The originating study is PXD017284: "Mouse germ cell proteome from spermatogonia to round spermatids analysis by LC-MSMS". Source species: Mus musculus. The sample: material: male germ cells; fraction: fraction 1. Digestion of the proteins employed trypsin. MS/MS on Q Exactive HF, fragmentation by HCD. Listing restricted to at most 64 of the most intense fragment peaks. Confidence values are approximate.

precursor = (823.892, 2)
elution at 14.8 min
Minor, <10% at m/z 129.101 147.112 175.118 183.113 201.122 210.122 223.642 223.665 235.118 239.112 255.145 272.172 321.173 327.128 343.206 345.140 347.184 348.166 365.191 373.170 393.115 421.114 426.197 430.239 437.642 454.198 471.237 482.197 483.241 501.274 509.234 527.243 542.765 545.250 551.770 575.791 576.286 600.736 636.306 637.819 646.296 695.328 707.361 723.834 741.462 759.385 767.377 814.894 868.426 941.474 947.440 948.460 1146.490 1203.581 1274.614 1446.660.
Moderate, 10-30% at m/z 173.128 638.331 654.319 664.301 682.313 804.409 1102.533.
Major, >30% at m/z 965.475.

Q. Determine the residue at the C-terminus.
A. R = arginine.

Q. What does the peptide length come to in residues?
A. A total of 16 residues.

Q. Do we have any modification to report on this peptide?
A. Modifications to report: none.

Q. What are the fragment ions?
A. y1 +R (175.118); y2 +P (272.172); y3 +A (343.206); y4 +S (430.239); y5 +A (501.274); y6 +H (638.331); y7 +E (767.377); y8 +T (868.426); y9 +P (965.475); y9++ (483.241); y10 +H (1102.533); y10++ (551.770); y11 +T (1203.581); y12 +A (1274.614); y12++ (637.819); y13++ +D (695.328); y14 +G (1446.660); y14++ (723.834); b2 +TV (201.122); b4 +GD (373.170); b6 +AT (545.250); b7 +H (682.313); y2-NH3 (255.145); y10-H2O++ (542.765); b2-H2O (183.113); b5-H2O (426.197); b6-H2O (527.243); b7-H2O (664.301); a2 (173.128); a7 (654.319); precursor-H2O++ (814.894); int(HP) (235.118); int(TH) (239.112); int(GDAT) (345.140)

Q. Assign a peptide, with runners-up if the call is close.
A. TVGDATHPTEHASAPR
Confidence: 0.99
Next best: none found

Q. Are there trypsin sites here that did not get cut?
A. Missed sites: 0.

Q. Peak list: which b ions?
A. b2, b4, b6 and b7.